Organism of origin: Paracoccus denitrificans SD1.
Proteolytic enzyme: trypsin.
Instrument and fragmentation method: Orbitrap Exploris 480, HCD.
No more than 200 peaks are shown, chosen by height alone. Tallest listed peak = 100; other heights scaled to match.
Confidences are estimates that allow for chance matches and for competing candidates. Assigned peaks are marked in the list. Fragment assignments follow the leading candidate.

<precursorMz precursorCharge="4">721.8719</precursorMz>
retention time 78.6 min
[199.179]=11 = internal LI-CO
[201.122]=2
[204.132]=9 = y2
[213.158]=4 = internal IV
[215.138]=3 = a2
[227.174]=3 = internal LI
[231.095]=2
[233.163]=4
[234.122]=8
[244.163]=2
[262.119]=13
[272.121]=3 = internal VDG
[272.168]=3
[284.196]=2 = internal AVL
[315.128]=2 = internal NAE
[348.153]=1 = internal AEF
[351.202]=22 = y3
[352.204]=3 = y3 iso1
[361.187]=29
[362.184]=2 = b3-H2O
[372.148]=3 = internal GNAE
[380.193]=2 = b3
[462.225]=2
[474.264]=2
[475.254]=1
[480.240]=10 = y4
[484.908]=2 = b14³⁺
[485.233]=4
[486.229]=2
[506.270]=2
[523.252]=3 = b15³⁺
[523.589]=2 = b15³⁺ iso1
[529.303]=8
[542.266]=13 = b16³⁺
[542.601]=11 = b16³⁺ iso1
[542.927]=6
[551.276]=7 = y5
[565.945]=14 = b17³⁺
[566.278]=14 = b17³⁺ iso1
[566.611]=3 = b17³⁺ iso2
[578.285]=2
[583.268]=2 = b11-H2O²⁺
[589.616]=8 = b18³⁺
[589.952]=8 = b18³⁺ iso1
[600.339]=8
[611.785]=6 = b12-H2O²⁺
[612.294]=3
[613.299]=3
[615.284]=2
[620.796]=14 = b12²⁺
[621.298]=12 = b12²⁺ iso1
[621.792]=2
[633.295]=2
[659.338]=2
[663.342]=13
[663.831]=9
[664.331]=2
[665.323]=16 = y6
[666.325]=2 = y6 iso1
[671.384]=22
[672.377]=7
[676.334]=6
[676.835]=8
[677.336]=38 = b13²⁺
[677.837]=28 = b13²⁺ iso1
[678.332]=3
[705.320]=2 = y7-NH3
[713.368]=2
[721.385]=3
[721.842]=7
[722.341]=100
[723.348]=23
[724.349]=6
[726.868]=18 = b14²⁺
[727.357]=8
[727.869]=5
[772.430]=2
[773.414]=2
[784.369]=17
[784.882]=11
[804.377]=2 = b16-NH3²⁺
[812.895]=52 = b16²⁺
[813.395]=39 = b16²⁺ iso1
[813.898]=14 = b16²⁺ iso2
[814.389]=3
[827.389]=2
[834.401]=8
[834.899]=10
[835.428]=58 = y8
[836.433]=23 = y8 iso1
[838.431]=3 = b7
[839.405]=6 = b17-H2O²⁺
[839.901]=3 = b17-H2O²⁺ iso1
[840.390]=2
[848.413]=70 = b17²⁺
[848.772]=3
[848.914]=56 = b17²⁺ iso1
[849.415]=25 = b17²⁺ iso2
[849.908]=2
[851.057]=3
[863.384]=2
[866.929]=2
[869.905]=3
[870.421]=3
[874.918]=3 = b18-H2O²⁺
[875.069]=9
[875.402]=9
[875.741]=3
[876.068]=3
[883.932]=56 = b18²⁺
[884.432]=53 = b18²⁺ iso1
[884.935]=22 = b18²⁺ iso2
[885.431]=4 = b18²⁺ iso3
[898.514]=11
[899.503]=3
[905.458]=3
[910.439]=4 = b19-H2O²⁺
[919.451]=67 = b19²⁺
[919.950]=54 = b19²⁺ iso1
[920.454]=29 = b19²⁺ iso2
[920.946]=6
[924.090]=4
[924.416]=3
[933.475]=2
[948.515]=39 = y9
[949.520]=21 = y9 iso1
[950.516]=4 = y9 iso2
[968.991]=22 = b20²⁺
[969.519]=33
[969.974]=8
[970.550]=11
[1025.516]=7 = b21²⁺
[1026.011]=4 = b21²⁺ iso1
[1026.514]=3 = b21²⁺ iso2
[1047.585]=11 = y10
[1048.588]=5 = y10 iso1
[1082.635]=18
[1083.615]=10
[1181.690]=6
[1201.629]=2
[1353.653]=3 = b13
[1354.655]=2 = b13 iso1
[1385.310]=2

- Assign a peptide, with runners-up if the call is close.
  IEHIHHAGNSSGIVDGAAAVLIGNAEFGK [99%]

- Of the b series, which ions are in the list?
  b3, b7, b12, b13, b14, b15, b16, b17, b18, b19, b20 and b21.

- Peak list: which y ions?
  y2, y3, y4, y5, y6, y8, y9 and y10.

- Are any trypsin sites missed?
  There are none.

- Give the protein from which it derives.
  Acetyl-CoA acetyltransferase (Pden_2870, A1B610), residues 248 to 276.